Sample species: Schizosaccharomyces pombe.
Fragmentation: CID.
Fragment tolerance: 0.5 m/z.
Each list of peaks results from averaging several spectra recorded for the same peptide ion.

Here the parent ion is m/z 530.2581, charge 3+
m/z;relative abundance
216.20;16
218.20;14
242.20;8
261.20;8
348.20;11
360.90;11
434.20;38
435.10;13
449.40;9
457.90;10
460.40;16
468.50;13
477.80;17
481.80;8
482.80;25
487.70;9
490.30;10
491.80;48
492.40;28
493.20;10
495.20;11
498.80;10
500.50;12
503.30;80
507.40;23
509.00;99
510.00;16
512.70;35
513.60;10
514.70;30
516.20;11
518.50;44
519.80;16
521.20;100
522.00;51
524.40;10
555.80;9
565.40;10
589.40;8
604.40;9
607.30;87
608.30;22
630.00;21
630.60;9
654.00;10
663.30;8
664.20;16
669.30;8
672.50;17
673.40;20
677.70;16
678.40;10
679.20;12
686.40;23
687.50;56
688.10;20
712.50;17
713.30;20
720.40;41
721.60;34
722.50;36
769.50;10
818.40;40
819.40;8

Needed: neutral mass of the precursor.
1587.752 Da, which is the difference m/z − 1.00728 multiplied by 3.

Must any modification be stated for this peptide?
Yes. The peptide carries the following: oxidation on M7 and oxidation on M9.

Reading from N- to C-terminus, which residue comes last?
Lysine (K)

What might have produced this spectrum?
- SKYEVDM[+15.9949]LM[+15.9949]EIAK (0.99)

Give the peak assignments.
[(216.20, "b2+"), (218.20, "y2+"), (360.90, "y6++"), (434.20, "y7++"), (460.40, "y4+"), (490.30, "b4-H2O+"), (491.80, "y8++ or b8++"), (524.40, "precursor-H2O+++"), (565.40, "b9++"), (607.30, "y5+ or b5+"), (630.00, "b10++"), (686.40, "b11++"), (687.50, "y11++"), (720.40, "y6+")]

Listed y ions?
y2, y4, y6, y7 and y11.